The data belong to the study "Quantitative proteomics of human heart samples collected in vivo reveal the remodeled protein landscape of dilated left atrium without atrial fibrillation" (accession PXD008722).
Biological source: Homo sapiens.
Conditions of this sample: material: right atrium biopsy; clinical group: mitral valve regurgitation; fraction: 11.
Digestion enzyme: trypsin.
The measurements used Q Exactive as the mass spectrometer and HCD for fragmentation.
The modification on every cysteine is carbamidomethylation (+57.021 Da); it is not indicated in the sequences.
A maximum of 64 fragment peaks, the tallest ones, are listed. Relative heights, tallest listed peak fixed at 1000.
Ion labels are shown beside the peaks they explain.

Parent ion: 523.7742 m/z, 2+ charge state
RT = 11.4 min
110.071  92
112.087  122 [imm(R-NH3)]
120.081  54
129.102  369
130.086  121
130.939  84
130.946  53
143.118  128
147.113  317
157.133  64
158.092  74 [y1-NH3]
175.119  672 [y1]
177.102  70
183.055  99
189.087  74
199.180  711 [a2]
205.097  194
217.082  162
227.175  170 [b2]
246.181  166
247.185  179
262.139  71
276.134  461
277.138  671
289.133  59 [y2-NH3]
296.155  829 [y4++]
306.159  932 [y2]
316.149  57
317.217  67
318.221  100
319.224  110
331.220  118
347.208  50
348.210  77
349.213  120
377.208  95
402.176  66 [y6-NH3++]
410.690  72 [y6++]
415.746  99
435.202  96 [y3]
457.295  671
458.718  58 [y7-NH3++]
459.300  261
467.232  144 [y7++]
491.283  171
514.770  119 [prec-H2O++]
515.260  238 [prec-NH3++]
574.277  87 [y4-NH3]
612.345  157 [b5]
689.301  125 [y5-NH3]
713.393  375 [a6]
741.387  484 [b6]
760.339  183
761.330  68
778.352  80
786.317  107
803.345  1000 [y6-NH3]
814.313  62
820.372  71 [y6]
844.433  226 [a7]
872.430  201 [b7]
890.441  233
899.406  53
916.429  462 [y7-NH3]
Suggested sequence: IINDREMR
Match probability: 0.99
Mods: none
Elemental formula: C42H75N15O14S
Precursor mass error: -0.0 ppm
Share of listed intensity explained: 55%
Taxon: Homo sapiens